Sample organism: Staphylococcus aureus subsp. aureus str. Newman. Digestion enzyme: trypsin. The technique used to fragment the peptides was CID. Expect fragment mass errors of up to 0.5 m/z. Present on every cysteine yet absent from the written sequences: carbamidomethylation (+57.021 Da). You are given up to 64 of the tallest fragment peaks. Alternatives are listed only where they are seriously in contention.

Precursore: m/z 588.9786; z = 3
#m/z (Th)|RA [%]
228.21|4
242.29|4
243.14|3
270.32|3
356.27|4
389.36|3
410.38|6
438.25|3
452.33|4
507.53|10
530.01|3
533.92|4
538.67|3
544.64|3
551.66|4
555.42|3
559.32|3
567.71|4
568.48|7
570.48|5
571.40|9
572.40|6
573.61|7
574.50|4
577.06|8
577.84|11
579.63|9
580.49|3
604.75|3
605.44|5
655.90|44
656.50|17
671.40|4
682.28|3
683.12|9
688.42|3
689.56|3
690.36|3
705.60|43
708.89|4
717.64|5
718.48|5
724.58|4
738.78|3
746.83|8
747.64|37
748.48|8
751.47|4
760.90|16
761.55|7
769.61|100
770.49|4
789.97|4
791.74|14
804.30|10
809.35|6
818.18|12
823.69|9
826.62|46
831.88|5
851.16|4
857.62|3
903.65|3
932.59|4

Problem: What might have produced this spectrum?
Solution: LNQVMLYVDDVEKAK (prob. 99%)

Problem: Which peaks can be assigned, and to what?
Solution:
| m/z | ion |
|---|---|
| 804.30 | y_7+ |
| 452.33 | y_8++ |
| 533.92 | y_9++ |
| 655.90 | y_11++ |
| 705.60 | y_12++ |
| 769.61 | y_13++ |
| 826.62 | y_14++ |
| 228.21 | b_2+ |
| 356.27 | b_3+ |

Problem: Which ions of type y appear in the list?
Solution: y7, y8, y9, y11, y12, y13 and y14.

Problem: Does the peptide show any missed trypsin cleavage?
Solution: 1 (after K13).

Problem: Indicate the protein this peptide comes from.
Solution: Glyoxalase family protein (NWMN_1416, A0A0H3K8N6), residues 4 to 18.